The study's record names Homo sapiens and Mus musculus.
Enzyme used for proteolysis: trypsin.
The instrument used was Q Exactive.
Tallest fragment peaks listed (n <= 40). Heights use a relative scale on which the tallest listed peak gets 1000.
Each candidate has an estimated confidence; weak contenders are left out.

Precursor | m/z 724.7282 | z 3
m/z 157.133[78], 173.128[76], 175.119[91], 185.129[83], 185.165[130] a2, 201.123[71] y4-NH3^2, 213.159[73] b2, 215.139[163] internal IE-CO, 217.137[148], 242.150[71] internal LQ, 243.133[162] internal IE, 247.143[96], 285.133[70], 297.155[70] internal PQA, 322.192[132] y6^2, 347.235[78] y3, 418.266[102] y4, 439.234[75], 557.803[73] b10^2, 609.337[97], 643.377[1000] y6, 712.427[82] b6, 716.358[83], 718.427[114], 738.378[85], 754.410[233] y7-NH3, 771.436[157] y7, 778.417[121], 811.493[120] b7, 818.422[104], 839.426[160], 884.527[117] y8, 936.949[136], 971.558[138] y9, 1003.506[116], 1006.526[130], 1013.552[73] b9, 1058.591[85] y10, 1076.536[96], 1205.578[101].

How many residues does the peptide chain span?
Residue count: 20.

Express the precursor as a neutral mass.
In daltons, 2171.163, from (m/z − 1.00728) × 3.

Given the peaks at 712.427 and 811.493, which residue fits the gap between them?
The gap comes to 99.066. The residue that fits is valine (V), residue mass 99.068.

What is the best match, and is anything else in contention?
VLKIEEVSDTSSLQPQASLK - 99%

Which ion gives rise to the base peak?
The peak at m/z 643.377 is assigned to y6, which represents the last 6 residues (PQASLK), charge 1+.